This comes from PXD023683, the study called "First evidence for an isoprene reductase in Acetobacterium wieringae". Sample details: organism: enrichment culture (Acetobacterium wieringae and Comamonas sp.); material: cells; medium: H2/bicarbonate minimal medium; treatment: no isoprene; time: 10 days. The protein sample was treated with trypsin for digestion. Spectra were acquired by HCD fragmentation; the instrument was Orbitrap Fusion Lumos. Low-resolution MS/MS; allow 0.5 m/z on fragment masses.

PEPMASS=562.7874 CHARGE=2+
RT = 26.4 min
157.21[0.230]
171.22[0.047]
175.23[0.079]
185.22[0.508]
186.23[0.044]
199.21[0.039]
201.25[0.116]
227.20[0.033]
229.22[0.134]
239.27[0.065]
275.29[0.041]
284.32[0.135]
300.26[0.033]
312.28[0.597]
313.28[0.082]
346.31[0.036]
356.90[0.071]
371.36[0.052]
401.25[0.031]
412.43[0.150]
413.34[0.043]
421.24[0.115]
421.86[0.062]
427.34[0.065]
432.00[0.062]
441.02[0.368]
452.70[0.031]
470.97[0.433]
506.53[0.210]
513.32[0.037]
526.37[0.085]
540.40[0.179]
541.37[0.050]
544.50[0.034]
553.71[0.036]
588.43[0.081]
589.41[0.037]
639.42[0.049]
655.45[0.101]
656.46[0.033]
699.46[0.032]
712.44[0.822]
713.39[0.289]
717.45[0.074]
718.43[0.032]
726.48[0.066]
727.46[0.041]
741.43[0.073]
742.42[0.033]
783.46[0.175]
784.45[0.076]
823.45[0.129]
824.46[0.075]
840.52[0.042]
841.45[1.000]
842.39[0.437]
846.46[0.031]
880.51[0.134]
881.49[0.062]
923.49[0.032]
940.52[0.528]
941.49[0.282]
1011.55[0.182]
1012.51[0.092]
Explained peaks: y1 = 175.23 | y2 = 312.28 | y3 = 427.34 | y4 = 540.40 | y5 = 655.45 | y6 = 712.44 | y6++ = 356.90 | y7 = 841.45 | y7++ = 421.24 | y8 = 940.52 | y8++ = 470.97 | y9 = 1011.55 | y9++ = 506.53 | b2 = 185.22 | b3 = 284.32 | b4 = 413.34 | y7-H2O = 823.45 | y7-H2O++ = 412.43 | y8-NH3 = 923.49 | a2 or y1-H2O = 157.21 | y4 isotope = 541.37 | y5 isotope = 656.46 | y6 isotope = 713.39 | y7 isotope = 842.39 | y8 isotope = 941.49 | y9 isotope = 1012.51
Leading candidate: LAVEGDLDHR [likely] or IAVEGDLDHR [unlikely]